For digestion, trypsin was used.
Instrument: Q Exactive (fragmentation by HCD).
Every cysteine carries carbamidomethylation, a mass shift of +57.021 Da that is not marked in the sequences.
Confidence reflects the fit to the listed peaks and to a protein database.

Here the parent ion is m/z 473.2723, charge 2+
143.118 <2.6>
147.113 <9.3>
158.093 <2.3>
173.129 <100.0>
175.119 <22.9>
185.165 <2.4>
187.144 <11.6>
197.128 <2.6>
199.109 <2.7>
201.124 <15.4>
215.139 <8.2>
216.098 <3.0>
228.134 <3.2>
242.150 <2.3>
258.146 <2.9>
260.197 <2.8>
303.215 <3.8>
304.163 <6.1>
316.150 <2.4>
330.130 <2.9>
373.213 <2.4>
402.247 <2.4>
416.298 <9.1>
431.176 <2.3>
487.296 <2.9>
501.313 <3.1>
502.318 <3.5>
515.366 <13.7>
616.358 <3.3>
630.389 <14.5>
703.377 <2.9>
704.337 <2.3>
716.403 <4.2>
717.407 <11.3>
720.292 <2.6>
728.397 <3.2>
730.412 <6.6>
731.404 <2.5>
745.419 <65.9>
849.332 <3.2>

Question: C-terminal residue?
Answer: Arginine (R).

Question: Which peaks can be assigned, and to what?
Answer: 173.129: a2 | 745.419: y6 | 175.119: y1 | 201.124: b2 | 630.389: y5 | 515.366: y4 | 416.298: y3 | 303.215: y2 | 728.397: y6-NH3 | 330.130: int DDV | 316.150: b3 | 373.213: y6(2+) | 158.093: y1-NH3 | 431.176: b4

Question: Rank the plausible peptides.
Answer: SIDDVIKR
Assignment confidence: high
Other contenders: n/a

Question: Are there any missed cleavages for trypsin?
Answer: 1, C-terminal to K7.

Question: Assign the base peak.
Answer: At m/z 173.129 the ion is a2, which denotes the first 2 residues (SI), charge 1+, minus CO.

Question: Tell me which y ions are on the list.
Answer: y1, y2, y3, y4, y5 and y6.

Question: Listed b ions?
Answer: b2, b3 and b4.